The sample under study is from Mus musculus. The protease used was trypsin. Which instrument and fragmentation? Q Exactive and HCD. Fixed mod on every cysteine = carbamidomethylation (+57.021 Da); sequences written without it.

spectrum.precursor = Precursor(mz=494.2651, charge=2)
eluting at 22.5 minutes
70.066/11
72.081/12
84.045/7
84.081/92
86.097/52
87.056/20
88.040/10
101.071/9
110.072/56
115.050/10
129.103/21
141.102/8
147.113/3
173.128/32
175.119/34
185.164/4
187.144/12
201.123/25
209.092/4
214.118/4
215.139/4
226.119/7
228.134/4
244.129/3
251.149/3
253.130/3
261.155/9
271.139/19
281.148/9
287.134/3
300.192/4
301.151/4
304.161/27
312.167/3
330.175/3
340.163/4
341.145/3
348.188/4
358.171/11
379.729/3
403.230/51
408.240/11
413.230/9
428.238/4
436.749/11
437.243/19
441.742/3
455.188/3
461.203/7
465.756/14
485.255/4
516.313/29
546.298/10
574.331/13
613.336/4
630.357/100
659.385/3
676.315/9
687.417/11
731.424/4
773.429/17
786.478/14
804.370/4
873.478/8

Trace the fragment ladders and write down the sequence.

The precursor ion (m/z 494.2651, charge 2+) has a neutral mass of 986.516 Da.

y series | from C-terminus | start H2O + H+ (19.018):
y1 175.119: +156.101 = R
y2 304.161: +129.042 = E
y3 403.230: +99.069 = V
y4 516.313: +113.083 = L/I
y5 630.357: +114.044 = N
From the last y ion up to MH+: 357.17 = residues left unassigned

These singly charged ions give only part of the sequence: [357.17]NLVER. Each L may be isoleucine.

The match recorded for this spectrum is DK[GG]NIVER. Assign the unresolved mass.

Gap 357.17 -> DK[GG] (357.165)
The peptide's calculated mass is 986.515 Da.

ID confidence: 0.99
Matched peaks: 72.081 = immonium V, 84.045 = immonium E-H2O, 86.097 = immonium L/I, 87.056 = immonium N, 88.040 = a1, 175.119 = y1, 287.134 = y2-NH3, 304.161 = y2, 330.175 = a2, 340.163 = b2-H2O, 341.145 = b2-NH3, 358.171 = b2, 403.230 = y3, 428.238 = y6-NH3(2+), 436.749 = y6(2+), 455.188 = b3-NH3, 485.255 = prec-H2O(2+), 516.313 = y4, 630.357 = y5